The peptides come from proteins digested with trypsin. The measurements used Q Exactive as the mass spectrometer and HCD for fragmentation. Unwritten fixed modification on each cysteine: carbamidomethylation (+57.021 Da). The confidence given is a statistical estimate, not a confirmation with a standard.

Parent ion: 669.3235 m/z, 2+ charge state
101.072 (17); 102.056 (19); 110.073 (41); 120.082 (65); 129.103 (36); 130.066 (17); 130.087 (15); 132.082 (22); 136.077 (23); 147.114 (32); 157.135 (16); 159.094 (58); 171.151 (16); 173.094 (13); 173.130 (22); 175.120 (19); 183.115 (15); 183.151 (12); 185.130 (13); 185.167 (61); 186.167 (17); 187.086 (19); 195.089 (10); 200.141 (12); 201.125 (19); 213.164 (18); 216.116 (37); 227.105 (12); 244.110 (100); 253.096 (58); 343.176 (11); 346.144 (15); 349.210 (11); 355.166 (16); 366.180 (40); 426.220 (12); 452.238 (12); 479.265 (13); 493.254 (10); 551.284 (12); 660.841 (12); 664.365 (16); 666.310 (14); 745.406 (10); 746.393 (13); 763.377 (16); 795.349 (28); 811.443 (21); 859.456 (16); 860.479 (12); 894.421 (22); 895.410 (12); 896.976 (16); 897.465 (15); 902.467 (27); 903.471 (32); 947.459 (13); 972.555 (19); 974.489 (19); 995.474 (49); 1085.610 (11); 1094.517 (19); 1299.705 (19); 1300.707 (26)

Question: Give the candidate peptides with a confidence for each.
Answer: GWVTVECDMLK, probability 99%

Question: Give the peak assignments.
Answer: 147.11 [y1 +K], 666.31 [y5], 795.35 [y6 +E], 894.42 [y7 +V], 995.47 [y8 +T], 1094.52 [y9 +V], 244.11 [b2 +GW], 343.18 [b3 +V], 129.10 [y1-H2O], 130.09 [y1-NH3], 426.22 [b4-H2O], 216.12 [a2], 102.06 [imm(E)], 159.09 [imm(W)]